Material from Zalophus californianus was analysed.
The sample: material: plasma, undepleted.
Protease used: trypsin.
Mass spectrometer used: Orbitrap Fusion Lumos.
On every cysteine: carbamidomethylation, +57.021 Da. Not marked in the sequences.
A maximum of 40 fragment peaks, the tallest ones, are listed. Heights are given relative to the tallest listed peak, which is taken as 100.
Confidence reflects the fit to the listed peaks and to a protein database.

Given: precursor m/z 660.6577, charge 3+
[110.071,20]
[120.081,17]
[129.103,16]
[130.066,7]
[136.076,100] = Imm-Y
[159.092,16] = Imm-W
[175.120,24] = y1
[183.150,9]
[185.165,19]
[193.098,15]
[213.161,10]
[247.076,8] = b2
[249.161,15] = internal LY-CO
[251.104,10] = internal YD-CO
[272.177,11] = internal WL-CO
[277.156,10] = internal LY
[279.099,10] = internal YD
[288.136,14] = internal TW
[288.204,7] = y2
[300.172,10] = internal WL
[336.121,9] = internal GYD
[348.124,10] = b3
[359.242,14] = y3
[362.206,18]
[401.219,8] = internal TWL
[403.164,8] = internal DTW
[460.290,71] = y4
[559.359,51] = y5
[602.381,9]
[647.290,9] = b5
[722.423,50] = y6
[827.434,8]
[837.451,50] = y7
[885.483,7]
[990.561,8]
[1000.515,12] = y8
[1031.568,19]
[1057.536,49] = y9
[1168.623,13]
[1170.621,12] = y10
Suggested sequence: MDTWLYLGYDYVTALR
Confidence: near certain
Calculated mass: 1978.9499 Da
Share of listed intensity explained: 75%
Bonds covered: 13 of 15
From protein: Serotransferrin (LOC113916747, A0A6J2CBT6)
Residues: 334-349
Residues whose order the peaks leave open: M1-D2, W4-L5